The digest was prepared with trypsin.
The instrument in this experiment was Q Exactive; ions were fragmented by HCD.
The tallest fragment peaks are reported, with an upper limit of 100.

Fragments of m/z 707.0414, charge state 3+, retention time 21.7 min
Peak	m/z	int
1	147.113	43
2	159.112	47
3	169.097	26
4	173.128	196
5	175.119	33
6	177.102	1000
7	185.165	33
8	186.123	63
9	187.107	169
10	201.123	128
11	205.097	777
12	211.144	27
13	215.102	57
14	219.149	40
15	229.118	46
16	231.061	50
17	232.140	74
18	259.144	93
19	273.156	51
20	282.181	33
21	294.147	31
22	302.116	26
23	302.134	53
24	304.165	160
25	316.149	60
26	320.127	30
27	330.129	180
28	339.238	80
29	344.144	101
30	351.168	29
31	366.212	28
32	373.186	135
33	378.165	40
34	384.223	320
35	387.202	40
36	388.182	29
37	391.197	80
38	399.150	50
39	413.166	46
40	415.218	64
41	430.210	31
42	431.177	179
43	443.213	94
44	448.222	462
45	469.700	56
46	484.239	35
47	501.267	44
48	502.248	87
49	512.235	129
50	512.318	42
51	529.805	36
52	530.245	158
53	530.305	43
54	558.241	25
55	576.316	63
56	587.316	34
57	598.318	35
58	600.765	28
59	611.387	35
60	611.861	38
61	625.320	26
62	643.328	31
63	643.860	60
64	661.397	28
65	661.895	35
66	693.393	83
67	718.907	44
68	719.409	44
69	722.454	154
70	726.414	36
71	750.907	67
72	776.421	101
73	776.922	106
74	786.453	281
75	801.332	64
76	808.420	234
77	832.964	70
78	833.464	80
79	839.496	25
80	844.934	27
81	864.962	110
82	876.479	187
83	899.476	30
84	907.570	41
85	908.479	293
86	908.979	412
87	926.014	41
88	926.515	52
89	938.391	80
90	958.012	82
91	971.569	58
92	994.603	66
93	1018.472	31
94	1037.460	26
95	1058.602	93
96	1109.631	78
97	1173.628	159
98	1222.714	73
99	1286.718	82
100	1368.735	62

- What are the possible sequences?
  - GFVSIDDVIDSGKPLKPGM[+15.9949]K: confident

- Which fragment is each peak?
  147.11: y1; 294.15: y2; 351.17: y3; 448.22: y4; 576.32: y5; 786.45: y7; 971.57: y9; 1058.60: y10; 529.81: y10++; 1173.63: y11; 587.32: y11++; 1286.72: y12; 643.86: y12++; 693.39: y13++; 750.91: y14++; 808.42: y15++; 864.96: y16++; 908.48: y17++; 958.01: y18++; 205.10: b2; 304.17: b3; 391.20: b4; 384.22: y4-CH4SO; 430.21: y4-H2O; 512.32: y5-CH4SO; 722.45: y7-CH4SO; 907.57: y9-CH4SO; 994.60: y10-CH4SO; 1109.63: y11-CH4SO; 1222.71: y12-CH4SO; 611.86: y12-CH4SO++; 661.40: y13-CH4SO++; 718.91: y14-CH4SO++; 776.42: y15-CH4SO++; 832.96: y16-CH4SO++; 876.48: y17-CH4SO++; 899.48: y17-H2O++; 926.01: y18-CH4SO++; 373.19: b4-H2O; 177.10: a2; 159.11: internal VS-CO; 169.10: internal VS-H2O; 173.13: internal SI-CO; 186.12: internal GK; 187.11: internal VS; 201.12: internal SI; 211.14: internal PL; 229.12: internal ID; 231.06: internal DD; 273.16: internal SGK; 302.12: internal PGM[+15.9949]; 316.15: internal SID; 330.13: internal DDV; 339.24: internal KPL; 344.14: internal IDD; 388.18: internal DSGK; 415.22: internal VSID; 431.18: internal SIDD; 443.21: internal IDDV; 530.31: y10++ iso1; 661.90: y13-CH4SO++ iso1; 719.41: y14-CH4SO++ iso1; 776.92: y15-CH4SO++ iso1; 833.46: y16-CH4SO++ iso1; 908.98: y17++ iso1; 926.52: y18-CH4SO++ iso1
Another precursor seems to contribute: DVYVHC[+57.0215]FFDGR, charge 2, m/z 707.81; its peaks: 175.12: y1; 215.10: b2; 232.14: y2; 378.17: b3; 801.33: y6; 938.39: y7; 1037.46: y8